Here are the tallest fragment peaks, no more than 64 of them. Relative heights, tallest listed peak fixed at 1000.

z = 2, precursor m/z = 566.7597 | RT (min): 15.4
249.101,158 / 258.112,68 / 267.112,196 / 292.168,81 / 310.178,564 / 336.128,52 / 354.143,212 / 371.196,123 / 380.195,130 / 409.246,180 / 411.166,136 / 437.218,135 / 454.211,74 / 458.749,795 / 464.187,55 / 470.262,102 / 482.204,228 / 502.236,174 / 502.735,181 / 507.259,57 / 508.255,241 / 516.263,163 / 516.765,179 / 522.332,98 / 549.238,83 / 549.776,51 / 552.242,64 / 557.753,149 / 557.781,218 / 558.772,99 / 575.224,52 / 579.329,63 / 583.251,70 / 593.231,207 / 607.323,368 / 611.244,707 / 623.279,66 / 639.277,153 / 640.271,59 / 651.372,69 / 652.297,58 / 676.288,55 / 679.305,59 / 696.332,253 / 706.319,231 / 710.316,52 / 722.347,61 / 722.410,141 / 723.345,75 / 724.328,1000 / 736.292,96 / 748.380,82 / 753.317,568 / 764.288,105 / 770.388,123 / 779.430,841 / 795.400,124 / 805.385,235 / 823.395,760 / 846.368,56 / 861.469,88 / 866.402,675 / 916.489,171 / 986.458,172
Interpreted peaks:
437.218	y3 +FDR
552.242	y4 +D
639.277	y5 +S
753.317	y6 +N
866.402	y7 +L
502.236	y8 2+ +H
267.112	b2 +EH
380.195	b3 +L
736.292	y6-NH3
249.101	b2-H2O
557.753	precursor-H2O 2+
502.735	y8 2+ iso1
Top hit: EHLNSDFDR 99%
Modified residues: none
Formula: C47H69N15O18
Intensity explained: 21%
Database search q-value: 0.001
Species: Homo sapiens
Peptide ends: one end was not made by the enzyme
Order taken from the database: F7-R9

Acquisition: Sample organism: Homo sapiens. Sample details: material: cerebral cortex; clinical group: Alzheimer disease; extract: sarkosyl-insoluble fraction. Digestion enzyme: trypsin. Instrument: timsTOF Pro.